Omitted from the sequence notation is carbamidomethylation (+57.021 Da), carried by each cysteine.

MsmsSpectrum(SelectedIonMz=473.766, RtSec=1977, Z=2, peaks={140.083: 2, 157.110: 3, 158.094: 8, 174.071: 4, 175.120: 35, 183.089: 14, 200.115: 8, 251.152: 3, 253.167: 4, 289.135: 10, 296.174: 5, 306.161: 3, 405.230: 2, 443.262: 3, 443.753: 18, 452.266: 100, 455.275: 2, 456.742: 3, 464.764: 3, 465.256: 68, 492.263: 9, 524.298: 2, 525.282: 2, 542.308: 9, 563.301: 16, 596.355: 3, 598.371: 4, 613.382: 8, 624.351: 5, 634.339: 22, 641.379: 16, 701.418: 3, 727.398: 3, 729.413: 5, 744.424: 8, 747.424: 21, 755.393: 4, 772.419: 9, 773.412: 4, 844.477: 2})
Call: (carb)-RLAASVMR
Conf.: highly likely, 90%
Modified residues: carbamylation on the N-terminus
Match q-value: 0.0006
Taxon: Trichoplusia ni
Matched peaks: 175.120 -> y1+, 306.161 -> y2+, 405.230 -> y3+, 492.263 -> y4+, 563.301 -> y5+, 634.339 -> y6+, 747.424 -> y7+, 200.115 -> b1+, 455.275 -> b4+, 542.308 -> b5+, 641.379 -> b6+, 772.419 -> b7+, 157.110 -> y1-H2O+, 158.094 -> y1-NH3+, 289.135 -> y2-NH3+, 729.413 -> y7-H2O+, 296.174 -> b2-NH3+, 524.298 -> b5-H2O+, 525.282 -> b5-NH3+, 624.351 -> b6-NH3+, 755.393 -> b7-NH3+, 613.382 -> a6+, 744.424 -> a7+, 464.764 -> p-H2O++, 465.256 -> p-NH3++

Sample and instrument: Organism: Trichoplusia ni. Sample details: strain: High Five cells; material: purified recombinant human UBR4/KCMF1/CALM1 complex with copurified insect proteins; extract: HisTrap affinity and size-exclusion purification. enzyme=trypsin. MS2 spectra: HCD, acquired on Orbitrap Exploris 480.